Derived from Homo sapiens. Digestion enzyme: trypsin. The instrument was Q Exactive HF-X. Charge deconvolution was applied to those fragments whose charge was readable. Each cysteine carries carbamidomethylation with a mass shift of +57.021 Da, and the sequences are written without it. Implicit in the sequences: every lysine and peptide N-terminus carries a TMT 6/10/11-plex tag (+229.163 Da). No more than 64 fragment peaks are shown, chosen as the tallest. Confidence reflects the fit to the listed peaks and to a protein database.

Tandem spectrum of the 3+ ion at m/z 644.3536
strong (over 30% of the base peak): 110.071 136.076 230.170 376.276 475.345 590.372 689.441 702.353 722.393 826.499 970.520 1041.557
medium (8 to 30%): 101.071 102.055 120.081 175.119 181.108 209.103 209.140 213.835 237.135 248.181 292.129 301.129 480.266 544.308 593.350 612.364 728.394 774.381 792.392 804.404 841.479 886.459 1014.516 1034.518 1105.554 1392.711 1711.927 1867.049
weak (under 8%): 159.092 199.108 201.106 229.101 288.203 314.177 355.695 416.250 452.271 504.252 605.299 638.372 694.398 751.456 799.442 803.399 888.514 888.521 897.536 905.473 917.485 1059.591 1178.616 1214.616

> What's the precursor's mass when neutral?
1930.039 Da, where the mass equals 3 times (m/z − 1.00728).

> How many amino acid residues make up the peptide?
Residues: 12.

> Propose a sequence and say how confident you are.
WQTM[Oxidation]IEAHVDVK
Confidence: confident

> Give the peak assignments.
376.28 [y1 +K], 475.35 [y2 +V], 590.37 [y3 +D], 689.44 [y4 +V], 826.50 [y5 +H], 897.54 [y6 +A], 416.25 [b1 +W], 544.31 [b2 +Q], 792.39 [b4 +TM[Oxidation]], 905.47 [b5 +I], 1034.52 [b6 +E], 1105.55 [b7 +A], 728.39 [b4-CH4SO], 774.38 [b4-H2O], 841.48 [b5-CH4SO], 970.52 [b6-CH4SO], 1041.56 [b7-CH4SO], 1178.62 [b8-CH4SO], 1392.71 [b10-CH4SO], 101.07 [imm. Q], 102.06 [imm. E], 110.07 [imm. H], 159.09 [imm. W], 230.17 [tag ion]